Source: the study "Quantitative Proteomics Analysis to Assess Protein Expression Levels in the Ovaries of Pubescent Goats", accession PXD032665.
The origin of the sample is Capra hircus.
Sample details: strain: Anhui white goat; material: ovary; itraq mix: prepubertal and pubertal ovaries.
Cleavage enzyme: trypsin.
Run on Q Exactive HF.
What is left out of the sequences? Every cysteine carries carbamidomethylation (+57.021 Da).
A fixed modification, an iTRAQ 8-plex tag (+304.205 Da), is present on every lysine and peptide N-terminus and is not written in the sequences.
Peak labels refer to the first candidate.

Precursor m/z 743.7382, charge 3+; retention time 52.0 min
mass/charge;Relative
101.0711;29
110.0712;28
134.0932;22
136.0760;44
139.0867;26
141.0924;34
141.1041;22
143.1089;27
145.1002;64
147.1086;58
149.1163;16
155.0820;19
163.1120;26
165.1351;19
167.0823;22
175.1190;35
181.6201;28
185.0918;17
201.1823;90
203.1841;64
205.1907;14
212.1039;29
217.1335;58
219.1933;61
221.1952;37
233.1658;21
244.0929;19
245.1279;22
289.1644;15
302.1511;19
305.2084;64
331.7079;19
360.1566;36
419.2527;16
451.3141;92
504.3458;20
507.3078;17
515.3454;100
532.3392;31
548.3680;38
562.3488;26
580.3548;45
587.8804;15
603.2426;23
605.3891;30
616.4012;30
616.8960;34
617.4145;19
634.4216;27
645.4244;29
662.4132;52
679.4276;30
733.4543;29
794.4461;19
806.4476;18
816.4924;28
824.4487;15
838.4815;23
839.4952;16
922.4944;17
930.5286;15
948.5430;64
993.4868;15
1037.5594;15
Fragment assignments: y1+ +K 451.3141; y2+ +E 580.3548; y3+ +V 679.4276; y4+ +D 794.4461; y5+ +Q 922.4944; y6+ +D 1037.5594; b2+ +PL 515.3454; b3+ +F 662.4132; b4+ +A 733.4543; b6+ +TN 948.5430; y2-H2O+ 562.3488; y3-NH3++ 331.7079; b5-H2O+ 816.4924; b6-H2O+ 930.5286; a3+ 634.4216; immonium Q 101.0711; cleaved tag 305.2084
Top hit: PLFATNPFDQDVEK (99%)
Chemical formula: C88[13C]14H157N23[15N]2O30
Monoisotopic mass: 2228.1939 Da
Precursor mass error: -0.5 ppm
Share of listed intensity explained: 33%
Bond coverage: 10 of 13
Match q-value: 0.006
Observed mass: 2228.193 Da
Order taken from the database: P1-L2, T5-N6, P7-F8